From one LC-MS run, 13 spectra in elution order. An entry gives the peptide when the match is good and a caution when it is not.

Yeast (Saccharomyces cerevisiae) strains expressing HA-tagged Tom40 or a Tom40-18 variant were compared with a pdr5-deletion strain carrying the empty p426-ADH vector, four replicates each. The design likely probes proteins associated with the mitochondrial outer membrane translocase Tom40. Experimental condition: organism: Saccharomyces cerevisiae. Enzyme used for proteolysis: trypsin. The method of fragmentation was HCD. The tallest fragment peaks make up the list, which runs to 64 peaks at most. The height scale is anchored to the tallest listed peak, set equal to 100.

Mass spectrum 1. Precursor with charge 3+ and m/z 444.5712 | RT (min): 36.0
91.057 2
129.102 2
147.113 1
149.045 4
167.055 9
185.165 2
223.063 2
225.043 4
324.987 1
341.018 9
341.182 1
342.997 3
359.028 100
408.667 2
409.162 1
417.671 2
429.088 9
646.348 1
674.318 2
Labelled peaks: y(1)-H2O = 129.102, y(1) = 147.113
Interpretation: KLNDEKDNNLK with an M+1 precursor
Match probability: 50%
Could also be: none
Observed mass: 1330.692 Da (M+1 peak)

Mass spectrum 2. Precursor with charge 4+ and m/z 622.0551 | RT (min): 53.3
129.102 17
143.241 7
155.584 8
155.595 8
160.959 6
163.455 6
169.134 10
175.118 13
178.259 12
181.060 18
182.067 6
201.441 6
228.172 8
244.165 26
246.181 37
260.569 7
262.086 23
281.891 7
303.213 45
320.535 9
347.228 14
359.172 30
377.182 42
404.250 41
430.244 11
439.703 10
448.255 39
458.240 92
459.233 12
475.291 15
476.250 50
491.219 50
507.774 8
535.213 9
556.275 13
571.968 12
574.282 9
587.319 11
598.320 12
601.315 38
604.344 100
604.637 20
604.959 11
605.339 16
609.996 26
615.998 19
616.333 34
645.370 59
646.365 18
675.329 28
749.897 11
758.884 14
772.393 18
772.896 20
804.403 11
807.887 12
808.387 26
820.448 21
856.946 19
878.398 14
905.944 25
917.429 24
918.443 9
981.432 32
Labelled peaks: y(1)-H2O = 129.102, y(2) = 244.165, y(7)++ = 439.703, b(5)-H2O = 556.275, b(5) = 574.282, b(11)-H2O++ = 598.320, b(6) = 675.329, y(13)-H3PO4++ = 758.884, b(14)++ = 804.403, y(15)-H3PO4++ = 856.946, y(7) = 878.398, y(15)++ = 905.944
Interpretation: KQDTTTPVVDKHEQPQIES[Phospho]PK
Match probability: 75%
Could also be: none
Observed mass: 2484.191 Da

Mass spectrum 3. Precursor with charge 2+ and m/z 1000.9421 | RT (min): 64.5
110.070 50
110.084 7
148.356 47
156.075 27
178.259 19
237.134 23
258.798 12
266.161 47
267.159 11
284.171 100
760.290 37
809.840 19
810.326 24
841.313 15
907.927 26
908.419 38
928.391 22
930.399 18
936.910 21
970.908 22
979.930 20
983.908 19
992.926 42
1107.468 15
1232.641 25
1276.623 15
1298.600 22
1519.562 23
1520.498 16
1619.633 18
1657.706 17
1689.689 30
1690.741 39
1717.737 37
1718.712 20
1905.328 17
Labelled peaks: H immonium = 110.070, y(2)-H2O = 266.161, y(2) = 284.171, b(12)++ = 760.290, b(13)++ = 809.840, y(14)++ = 907.927, y(7) = 908.419, b(8) = 930.399, y(10) = 1298.600, b(12) = 1519.562, b(14) = 1717.737
Interpretation: ADYESHNLYTC[Propionamide]EVVHK with a sodium ion in place of a proton (+21.982 Da) (unlocalised)
Match probability: 40%
Could also be: none
Observed mass: 1999.870 Da

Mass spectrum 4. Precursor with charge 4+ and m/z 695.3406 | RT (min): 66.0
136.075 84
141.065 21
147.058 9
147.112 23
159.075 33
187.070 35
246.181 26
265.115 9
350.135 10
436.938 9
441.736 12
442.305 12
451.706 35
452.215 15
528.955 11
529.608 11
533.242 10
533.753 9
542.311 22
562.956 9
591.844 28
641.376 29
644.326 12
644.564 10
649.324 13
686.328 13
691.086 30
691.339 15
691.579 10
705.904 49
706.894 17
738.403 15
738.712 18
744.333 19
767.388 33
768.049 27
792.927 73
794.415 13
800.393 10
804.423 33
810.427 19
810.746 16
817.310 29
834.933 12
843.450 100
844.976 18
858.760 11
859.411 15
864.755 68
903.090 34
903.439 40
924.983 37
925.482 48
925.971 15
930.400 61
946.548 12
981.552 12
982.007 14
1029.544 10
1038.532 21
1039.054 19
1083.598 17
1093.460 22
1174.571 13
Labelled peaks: Y immonium = 136.075, y(1) = 147.112, a(2) = 159.075, b(2) = 187.070, y(2) = 246.181, b(3) = 350.135, y(4) = 442.305, y(14)+++ = 528.955, y(10)++ = 542.311, y(11)++ = 591.844, y(12)++ = 641.376, p-NH3++++ = 691.086, p-NH3++++ 13C = 691.339, y(13)++ = 705.904, y(20)+++ = 767.388, y(14)++ = 792.927, b(7) = 817.310, y(15)-NH3++ = 834.933, y(15)++ = 843.450, y(22)+++ = 864.755, y(23)+++ = 903.090, y(16)++ = 924.983, y(16)++ 13C = 925.482, b(8) = 930.400, y(9) = 946.548, y(18)-H2O++ = 1029.544, y(18)++ = 1038.532, y(10) = 1083.598, b(9) = 1093.460
Interpretation: ADYESHNLYTC[+71.0371]EVVHK[+14.0157]TSSSPVVK
Match probability: 35%
Could also be: none
Observed mass: 2777.333 Da

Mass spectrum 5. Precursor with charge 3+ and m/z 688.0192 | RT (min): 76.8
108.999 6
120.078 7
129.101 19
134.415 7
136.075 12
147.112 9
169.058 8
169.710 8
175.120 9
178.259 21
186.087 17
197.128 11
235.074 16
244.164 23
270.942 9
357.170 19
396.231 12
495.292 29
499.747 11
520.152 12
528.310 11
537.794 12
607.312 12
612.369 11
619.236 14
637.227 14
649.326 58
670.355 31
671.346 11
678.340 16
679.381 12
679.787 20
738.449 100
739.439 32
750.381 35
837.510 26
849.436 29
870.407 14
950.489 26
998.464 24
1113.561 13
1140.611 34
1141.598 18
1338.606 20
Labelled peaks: F immonium = 120.078, y(1)-H2O = 129.101, Y immonium = 136.075, y(1) = 147.112, b(2)-NH3 = 169.058, b(2) = 186.087, y(5) = 649.326, y(6) = 750.381, y(7) = 849.436, b(8) = 870.407, y(8) = 950.489, b(9) = 998.464
Interpretation: GQFTAHVEQITVTPYQNK with an M+1 precursor
Match probability: 90%
Could also be: none
PTMs: none; Explained intensity: 30%; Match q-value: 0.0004; Observed mass: 2061.036 Da (M+1 peak); Order not fixed by the main ion series: G1-Q2, F3-E8, P14-N17

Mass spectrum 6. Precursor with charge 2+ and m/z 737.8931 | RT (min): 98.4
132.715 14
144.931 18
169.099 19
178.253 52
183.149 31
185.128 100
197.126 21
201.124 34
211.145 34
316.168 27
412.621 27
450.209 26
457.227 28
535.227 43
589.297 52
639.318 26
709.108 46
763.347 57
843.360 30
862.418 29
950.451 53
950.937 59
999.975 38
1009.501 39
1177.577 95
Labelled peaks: internal PA = 169.099, internal LP-CO = 183.149, b(2) = 185.128, internal LP = 211.145, internal PAF = 316.168, y(5) = 535.227, y(11)++ = 589.297, y(7) = 763.347, y(8) = 862.418, y(9) = 1009.501, y(11) = 1177.577
Interpretation: IALPAFVEVSEDGK
Match probability: 90%
Could also be: none
PTMs: none; Precursor error: +0.1 ppm; Explained intensity: 53%; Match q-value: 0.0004; Observed mass: 1473.772 Da; Order not fixed by the main ion series: I1-A2, P4-A5, E8-V9, S10-K14

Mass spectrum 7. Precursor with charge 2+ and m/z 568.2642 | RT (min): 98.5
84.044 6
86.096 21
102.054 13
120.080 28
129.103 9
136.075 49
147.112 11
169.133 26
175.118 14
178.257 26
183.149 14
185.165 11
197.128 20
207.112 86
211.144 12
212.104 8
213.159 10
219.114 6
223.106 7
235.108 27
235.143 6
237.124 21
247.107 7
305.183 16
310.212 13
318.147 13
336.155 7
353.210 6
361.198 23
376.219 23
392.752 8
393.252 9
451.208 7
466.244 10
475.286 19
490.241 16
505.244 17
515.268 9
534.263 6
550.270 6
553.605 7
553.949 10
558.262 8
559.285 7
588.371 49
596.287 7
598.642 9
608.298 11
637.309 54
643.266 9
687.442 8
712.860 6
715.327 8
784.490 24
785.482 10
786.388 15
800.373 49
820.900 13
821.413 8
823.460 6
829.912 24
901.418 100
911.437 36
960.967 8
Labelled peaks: E-H2O immonium = 84.044, E immonium = 102.054, F immonium = 120.080, Y immonium = 136.075, y(1) = 175.118, a(2) = 207.112, b(2) = 235.108, b(3)-H2O = 318.147, b(3) = 336.155, y(2) = 361.198, y(3) = 490.241, y(4) = 637.309, y(5) = 800.373, y(6) = 901.418
Interpretation: SFTYFEWR
Match probability: 99%
Could also be: none
PTMs: none; Precursor error: +0.4 ppm; Explained intensity: 43%; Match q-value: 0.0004; Observed mass: 1134.514 Da; Order not fixed by the main ion series: S1-F2

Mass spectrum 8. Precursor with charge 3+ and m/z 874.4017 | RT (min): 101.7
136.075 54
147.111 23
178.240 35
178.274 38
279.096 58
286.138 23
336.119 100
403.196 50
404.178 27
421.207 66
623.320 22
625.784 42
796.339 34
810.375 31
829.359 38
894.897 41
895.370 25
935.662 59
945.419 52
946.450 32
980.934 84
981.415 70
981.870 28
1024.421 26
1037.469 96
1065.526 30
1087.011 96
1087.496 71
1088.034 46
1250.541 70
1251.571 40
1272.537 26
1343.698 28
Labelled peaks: Y immonium = 136.075, y(1) = 147.111, b(2) = 279.096, b(3) = 336.119, y(6) = 796.339, y(15)++ = 829.359, y(16)++ = 894.897, y(17)++ = 945.419, y(18)++ = 980.934, y(19)++ = 1037.469, y(20)++ = 1087.011, y(10) = 1272.537
Interpretation: YDGIVLATMGAGSLPEEVNETC[Propionamide]MK and a sodium ion in place of a proton (+21.982 Da), position not fixed by the fragments
Match probability: 40%
Could also be: none
Observed mass: 2620.183 Da

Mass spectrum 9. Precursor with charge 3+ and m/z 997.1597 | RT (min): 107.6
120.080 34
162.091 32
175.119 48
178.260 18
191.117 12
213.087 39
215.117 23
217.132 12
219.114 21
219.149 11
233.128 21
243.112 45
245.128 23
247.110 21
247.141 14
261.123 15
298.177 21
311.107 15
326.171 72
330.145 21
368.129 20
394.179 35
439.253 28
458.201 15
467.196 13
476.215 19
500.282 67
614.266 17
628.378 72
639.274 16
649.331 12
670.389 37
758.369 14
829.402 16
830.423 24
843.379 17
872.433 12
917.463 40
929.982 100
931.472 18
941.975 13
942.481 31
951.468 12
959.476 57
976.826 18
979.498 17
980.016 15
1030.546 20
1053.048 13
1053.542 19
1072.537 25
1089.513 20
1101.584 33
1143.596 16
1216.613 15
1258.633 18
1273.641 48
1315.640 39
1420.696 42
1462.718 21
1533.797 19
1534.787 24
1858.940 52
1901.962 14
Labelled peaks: F immonium = 120.080, a(1) = 162.091, y(1) = 175.119, internal PD = 213.087, internal M[Oxidation]V-CO = 219.114, internal VF-CO = 219.149, a(2) = 233.128, b(2)-H2O = 243.112, internal M[Oxidation]V = 247.110, internal VF = 247.141, b(2) = 261.123, internal YM[Oxidation] = 311.107, internal PDI = 326.171, b(3)-H2O = 330.145, internal GYM[Oxidation] = 368.129, internal M[Oxidation]VF = 394.179, internal PDIL = 439.253, b(5)-H2O = 458.201, internal GYM[Oxidation]V = 467.196, b(5) = 476.215, y(4) = 500.282, y(5) = 628.378, b(6) = 639.274, y(7) = 830.423, y(16)-H2O++ = 872.433, y(8) = 917.463, y(17)++ = 929.982, y(18)++ = 979.498, y(9) = 1030.546, y(19)++ = 1053.048, y(19)++ 13C = 1053.542, y(10) = 1101.584, y(11) = 1216.613, y(12) = 1273.641, y(13) = 1420.696, y(14) = 1533.797, y(17) = 1858.940
Interpretation: [Acetyl]-FASAGYM[Oxidation]VFVPDILFGDAISSDKPIDR
Match probability: 80%
Could also be: none
Observed mass: 2988.457 Da

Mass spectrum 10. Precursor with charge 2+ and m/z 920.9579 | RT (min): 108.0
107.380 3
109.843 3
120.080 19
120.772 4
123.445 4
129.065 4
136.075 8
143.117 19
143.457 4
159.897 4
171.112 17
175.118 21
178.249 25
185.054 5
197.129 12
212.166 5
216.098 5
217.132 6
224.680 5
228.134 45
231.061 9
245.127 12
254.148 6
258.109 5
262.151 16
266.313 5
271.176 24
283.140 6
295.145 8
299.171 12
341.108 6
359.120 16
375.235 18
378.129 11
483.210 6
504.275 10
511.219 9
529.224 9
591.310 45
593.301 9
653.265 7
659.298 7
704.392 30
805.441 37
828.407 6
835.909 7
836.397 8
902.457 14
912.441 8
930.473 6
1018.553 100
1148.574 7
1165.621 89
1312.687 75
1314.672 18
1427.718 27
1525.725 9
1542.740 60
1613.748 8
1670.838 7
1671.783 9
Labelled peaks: F immonium = 120.080, internal GA = 129.065, a(2) = 143.117, b(2) = 171.112, y(1) = 175.118, internal NT = 216.098, b(3) = 228.134, internal N[Deamidated]D = 231.061, y(2)-NH3 = 245.127, y(2) = 262.151, a(4) = 271.176, internal FF = 295.145, b(4) = 299.171, internal GAN[Deamidated]D = 359.120, y(3) = 375.235, internal N[Deamidated]DF = 378.129, y(4) = 504.275, b(6)-H2O = 511.219, b(6) = 529.224, y(5) = 591.310, y(6) = 704.392, y(7) = 805.441, y(15)++ = 835.909, y(8)-NH3 = 902.457, p-NH3++ = 912.441, y(9) = 1018.553, y(10) = 1165.621, y(11) = 1312.687, y(12) = 1427.718, y(13)-NH3 = 1525.725, y(13) = 1542.740
Interpretation: GLGAN[Deamidated]DFFVNTISELSR
Match probability: 99%
Could also be: none
PTMs: deamidation on N5; Precursor error: +0.5 ppm; Explained intensity: 79%; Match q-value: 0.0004; Observed mass: 1839.901 Da; Order not fixed by the main ion series: G1-L2, V9-N10

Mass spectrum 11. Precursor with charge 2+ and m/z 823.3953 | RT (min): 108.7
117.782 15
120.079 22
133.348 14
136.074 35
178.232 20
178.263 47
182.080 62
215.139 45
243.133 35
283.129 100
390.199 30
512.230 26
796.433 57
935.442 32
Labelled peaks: F immonium = 120.079, Y immonium = 136.074, y(1) = 182.080, a(2) = 215.139, b(2) = 243.133, y(2) = 283.129, b(3) = 390.199, b(8) = 935.442
Interpretation: LEFELTDSLSDITY
Match probability: 90%
Could also be: none
PTMs: none; Precursor error: -0.6 ppm; Explained intensity: 67%; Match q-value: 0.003; Observed mass: 1644.776 Da; Order not fixed by the main ion series: L1-E2, E4-S8, L9-I12

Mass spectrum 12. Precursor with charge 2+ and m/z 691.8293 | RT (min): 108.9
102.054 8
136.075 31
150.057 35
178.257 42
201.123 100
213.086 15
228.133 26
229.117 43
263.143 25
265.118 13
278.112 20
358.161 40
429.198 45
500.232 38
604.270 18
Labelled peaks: E immonium = 102.054, Y immonium = 136.075, y(1) = 150.057, a(2) = 201.123, internal NL = 228.133, b(2) = 229.117, y(2) = 263.143, internal TY = 265.118, internal YN = 278.112, b(3) = 358.161, b(4) = 429.198, b(5) = 500.232
Interpretation: DIEAALETYNLM
Match probability: 99%
Could also be: none
PTMs: none; Precursor error: +0.4 ppm; Explained intensity: 85%; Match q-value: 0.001; Observed mass: 1381.644 Da; Order not fixed by the main ion series: D1-I2, L6-N10

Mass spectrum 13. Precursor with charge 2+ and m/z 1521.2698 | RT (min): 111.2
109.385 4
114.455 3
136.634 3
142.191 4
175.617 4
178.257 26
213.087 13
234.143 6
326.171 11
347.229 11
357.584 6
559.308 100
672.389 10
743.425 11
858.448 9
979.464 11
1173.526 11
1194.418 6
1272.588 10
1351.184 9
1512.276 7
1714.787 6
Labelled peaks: internal PD = 213.087, y(2) = 234.143, internal IPD = 326.171, y(3) = 347.229, y(5) = 559.308, y(6) = 672.389, y(7) = 743.425, y(8) = 858.448, b(18)++ = 979.464, b(11) = 1173.526, b(12) = 1272.588, p-H2O++ = 1512.276
Interpretation: [Acetyl]-AIDSSQTAGYHVDLTIQDLLDAIPDISK
Match probability: 30%
Could also be: none
Observed mass: 3040.525 Da